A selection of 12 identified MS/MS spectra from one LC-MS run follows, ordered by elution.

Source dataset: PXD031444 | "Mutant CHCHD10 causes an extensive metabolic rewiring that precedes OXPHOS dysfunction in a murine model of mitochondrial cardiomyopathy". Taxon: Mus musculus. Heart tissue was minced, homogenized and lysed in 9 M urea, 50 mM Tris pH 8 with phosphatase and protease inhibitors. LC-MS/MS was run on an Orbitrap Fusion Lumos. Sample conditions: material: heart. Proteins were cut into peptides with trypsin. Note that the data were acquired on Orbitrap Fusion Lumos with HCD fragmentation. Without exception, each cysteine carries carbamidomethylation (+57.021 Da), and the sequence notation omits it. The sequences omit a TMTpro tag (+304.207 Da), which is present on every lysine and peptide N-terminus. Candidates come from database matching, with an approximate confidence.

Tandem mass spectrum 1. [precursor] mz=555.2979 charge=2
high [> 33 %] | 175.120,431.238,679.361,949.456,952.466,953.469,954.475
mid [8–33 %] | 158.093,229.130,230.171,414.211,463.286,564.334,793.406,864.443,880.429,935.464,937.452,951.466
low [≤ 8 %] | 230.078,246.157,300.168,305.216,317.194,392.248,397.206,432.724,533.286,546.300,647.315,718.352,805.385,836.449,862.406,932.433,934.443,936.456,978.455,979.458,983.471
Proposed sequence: SATDNAAR, almost certain
Peaks accounted for: {"y1-NH3": 158.093, "y1": 175.120, "y2-NH3": 229.130, "int. DN": 230.078, "y2": 246.157, "y3-NH3": 300.168, "tag ion": 305.216, "y3": 317.194, "b1": 392.248, "y4-NH3": 414.211, "y4": 431.238, "b2": 463.286, "precursor-H2O²⁺": 546.300, "b3": 564.334, "y6": 647.315, "b4": 679.361, "y7": 718.352, "b5": 793.406, "a6": 836.449, "b6": 864.443}

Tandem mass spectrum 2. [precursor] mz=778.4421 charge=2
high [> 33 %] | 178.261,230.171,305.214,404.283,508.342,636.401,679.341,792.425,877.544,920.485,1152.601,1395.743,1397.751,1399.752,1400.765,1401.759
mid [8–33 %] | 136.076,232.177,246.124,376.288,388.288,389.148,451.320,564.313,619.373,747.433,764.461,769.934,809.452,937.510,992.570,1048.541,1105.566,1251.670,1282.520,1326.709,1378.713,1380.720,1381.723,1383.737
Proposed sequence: VCDLQQGK, almost certain
Peaks accounted for: {"tag ion": 305.214, "a1": 376.288, "int. CDL": 389.148, "b1": 404.283, "y1": 451.320, "y2": 508.342, "b2": 564.313, "y3-NH3": 619.373, "y3": 636.401, "b3": 679.341, "y4-NH3": 747.433, "y4": 764.461, "precursor-NH3²⁺": 769.934, "b4": 792.425, "y5": 877.544, "b5": 920.485, "y6": 992.570, "b6": 1048.541, "b7": 1105.566, "y7": 1152.601}

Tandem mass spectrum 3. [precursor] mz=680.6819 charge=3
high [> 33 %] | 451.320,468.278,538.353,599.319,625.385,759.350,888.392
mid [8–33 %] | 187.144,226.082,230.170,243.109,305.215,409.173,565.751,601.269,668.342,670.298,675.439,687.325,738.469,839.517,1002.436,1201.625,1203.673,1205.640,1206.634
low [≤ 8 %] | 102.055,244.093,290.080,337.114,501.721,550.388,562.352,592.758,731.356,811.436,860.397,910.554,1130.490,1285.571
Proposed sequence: YMCENQATISSK, highly likely
Peaks accounted for: {"Imm-E": 102.055, "int. EN-H2O": 226.082, "int. NQ": 243.109, "int. EN": 244.093, "int. CE": 290.080, "tag ion": 305.215, "y1": 451.320, "b1": 468.278, "y2": 538.353, "b2": 599.319, "y3": 625.385, "a3": 731.356, "y4": 738.469, "b3": 759.350, "y5": 839.517, "a4": 860.397, "b4": 888.392, "y6": 910.554, "b5": 1002.436, "b6": 1130.490}

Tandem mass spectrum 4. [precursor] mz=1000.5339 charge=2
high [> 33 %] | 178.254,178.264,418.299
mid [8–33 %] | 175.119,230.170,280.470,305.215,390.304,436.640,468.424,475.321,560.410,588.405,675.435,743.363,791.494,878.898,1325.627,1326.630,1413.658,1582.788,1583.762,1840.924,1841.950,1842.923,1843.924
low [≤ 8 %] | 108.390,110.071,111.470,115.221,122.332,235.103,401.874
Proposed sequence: LGLSPLQEDCVATHR, highly likely
Peaks accounted for: {"Imm-H": 110.071, "y1": 175.119, "tag ion": 305.215, "a1": 390.304, "b1": 418.299, "b2": 475.321, "a3": 560.410, "b3": 588.405, "b4": 675.435, "y6": 743.363, "y11": 1325.627}

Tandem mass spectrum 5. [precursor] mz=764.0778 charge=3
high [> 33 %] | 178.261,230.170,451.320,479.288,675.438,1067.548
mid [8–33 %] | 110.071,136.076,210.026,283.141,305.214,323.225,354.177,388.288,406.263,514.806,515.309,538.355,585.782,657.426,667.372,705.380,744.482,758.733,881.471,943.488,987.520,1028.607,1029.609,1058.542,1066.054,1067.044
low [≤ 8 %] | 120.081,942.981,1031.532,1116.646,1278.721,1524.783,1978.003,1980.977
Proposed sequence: TFNVDMYEEIHRK, almost certain
Peaks accounted for: {"Imm-H": 110.071, "Imm-F": 120.081, "Imm-Y": 136.076, "tag ion": 305.214, "b1": 406.263, "y1": 451.320, "b3": 667.372, "y8²⁺": 705.380, "y3": 744.482, "b5": 881.471, "y12²⁺": 942.981, "y12²⁺+i": 943.488, "y7": 1278.721, "y9": 1524.783}

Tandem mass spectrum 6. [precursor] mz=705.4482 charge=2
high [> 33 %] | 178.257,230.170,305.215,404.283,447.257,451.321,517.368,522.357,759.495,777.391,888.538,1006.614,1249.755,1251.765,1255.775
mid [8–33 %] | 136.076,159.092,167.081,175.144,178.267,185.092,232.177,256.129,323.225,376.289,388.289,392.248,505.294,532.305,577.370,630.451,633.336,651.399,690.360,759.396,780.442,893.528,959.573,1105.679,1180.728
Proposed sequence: VLLEEAK, almost certain
Peaks accounted for: {"tag ion": 305.215, "a1": 376.289, "b1": 404.283, "y1": 451.321, "b2": 517.368, "y2": 522.357, "b3": 630.451, "y3": 651.399, "b4": 759.495, "y4": 780.442, "b5": 888.538, "y5": 893.528, "b6": 959.573, "y6": 1006.614}

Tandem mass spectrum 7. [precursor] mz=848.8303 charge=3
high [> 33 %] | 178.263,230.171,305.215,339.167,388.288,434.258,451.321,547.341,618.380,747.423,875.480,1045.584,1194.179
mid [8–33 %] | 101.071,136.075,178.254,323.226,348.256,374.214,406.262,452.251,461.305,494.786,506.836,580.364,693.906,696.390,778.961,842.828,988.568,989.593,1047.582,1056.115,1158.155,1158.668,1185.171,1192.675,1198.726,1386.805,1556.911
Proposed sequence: ELAEQLGLSTGEKEK, almost certain
Peaks accounted for: {"Imm-Q": 101.071, "tag ion": 305.215, "a1": 406.262, "b1": 434.258, "y1": 451.321, "y3²⁺": 506.836, "b2": 547.341, "y2": 580.364, "b3": 618.380, "y7²⁺": 693.906, "b4": 747.423, "y9²⁺": 778.961, "precursor-H2O³⁺": 842.828, "b5": 875.480, "b6": 988.568, "b7": 1045.584, "b14²⁺": 1047.582, "y14²⁺": 1056.115, "b8": 1158.668, "y5": 1198.726, "y7": 1386.805, "y9": 1556.911}

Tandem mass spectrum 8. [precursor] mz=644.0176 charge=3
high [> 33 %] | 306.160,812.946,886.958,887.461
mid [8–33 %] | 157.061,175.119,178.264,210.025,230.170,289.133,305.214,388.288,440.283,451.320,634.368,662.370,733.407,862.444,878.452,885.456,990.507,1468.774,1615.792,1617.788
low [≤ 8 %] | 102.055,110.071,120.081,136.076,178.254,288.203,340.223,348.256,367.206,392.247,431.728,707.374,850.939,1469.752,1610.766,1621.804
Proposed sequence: SWEQKLEDMR, almost certain
Peaks accounted for: {"Imm-E": 102.055, "y1": 175.119, "y2-NH3": 289.133, "tag ion": 305.214, "y2": 306.160, "b1": 392.247, "b5²⁺": 634.368, "b3": 707.374, "b8²⁺": 812.946}

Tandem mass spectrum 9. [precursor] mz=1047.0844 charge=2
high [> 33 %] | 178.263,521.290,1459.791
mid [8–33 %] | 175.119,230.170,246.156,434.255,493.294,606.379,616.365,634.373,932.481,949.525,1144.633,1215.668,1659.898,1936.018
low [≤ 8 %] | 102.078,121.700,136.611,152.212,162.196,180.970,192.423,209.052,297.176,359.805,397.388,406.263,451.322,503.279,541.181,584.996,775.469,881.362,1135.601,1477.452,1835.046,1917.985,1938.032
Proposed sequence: ESIPFAVIGSNTVVEAR, almost certain
Peaks accounted for: {"y1": 175.119, "y2": 246.156, "a1": 406.263, "b1": 434.255, "a2": 493.294, "b2-H2O": 503.279, "b2": 521.290, "a3": 606.379, "b3-H2O": 616.365, "b3": 634.373, "y9": 932.481, "b6": 949.525, "y11": 1144.633, "y12": 1215.668, "y14": 1459.791, "y16": 1659.898}

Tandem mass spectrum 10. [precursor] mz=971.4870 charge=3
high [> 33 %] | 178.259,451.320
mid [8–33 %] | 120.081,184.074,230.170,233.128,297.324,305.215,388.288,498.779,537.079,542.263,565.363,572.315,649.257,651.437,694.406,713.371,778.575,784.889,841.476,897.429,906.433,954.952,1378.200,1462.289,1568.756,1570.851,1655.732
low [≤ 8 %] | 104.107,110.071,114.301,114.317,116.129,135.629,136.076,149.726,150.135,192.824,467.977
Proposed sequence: SGYRIDFYFDENPYFENK, almost certain
Peaks accounted for: {"Imm-F": 120.081, "Imm-Y": 136.076, "tag ion": 305.215, "y1": 451.320, "b6²⁺": 498.779, "y2": 565.363, "b7²⁺": 572.315, "y3": 694.406, "b10²⁺": 784.889, "y4": 841.476, "b12-H2O²⁺": 897.429, "b12²⁺": 906.433, "b13²⁺": 954.952}

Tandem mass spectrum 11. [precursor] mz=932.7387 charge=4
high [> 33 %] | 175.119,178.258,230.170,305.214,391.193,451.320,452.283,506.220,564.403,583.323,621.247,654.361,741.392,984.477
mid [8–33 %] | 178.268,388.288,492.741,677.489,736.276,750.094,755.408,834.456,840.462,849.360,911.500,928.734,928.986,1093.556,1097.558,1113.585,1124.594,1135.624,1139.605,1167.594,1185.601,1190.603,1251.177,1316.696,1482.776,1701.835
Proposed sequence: FMATNDLMTELQKDSIKLDDDSER, almost certain
Peaks accounted for: {"y1": 175.119, "tag ion": 305.214, "y3": 391.193, "b1": 452.283, "y4": 506.220, "b2": 583.323, "y5": 621.247, "b3": 654.361, "y6": 736.276, "y10²⁺": 741.392, "b4": 755.408, "y7": 849.360, "b6": 984.477, "b7": 1097.558, "y14²⁺": 1135.624, "b15²⁺": 1167.594}

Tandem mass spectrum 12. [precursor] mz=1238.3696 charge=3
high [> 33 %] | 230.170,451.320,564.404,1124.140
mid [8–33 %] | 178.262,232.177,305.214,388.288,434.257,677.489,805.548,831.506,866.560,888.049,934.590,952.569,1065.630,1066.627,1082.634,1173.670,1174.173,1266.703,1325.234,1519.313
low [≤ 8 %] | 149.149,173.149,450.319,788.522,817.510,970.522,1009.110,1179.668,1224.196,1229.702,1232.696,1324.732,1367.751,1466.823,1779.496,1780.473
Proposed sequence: EKSEFKLELDDVTSNMEQIIK, almost certain
Peaks accounted for: {"tag ion": 305.214, "b1": 434.257, "y1": 451.320, "y2": 564.404, "y3": 677.489, "y4-NH3": 788.522, "y4": 805.548, "b6²⁺": 831.506, "b2": 866.560, "b7²⁺": 888.049, "y5": 934.590, "b8²⁺": 952.569, "b9²⁺": 1009.110, "y6": 1065.630, "b10²⁺": 1066.627, "b4": 1082.634, "b11²⁺": 1124.140, "b12²⁺": 1173.670, "b12²⁺+i": 1174.173, "y7": 1179.668, "b13²⁺": 1224.196, "b5": 1229.702, "precursor-NH3³⁺": 1232.696, "y8": 1266.703, "b15²⁺": 1324.732, "b15²⁺+i": 1325.234, "y9": 1367.751, "y10": 1466.823}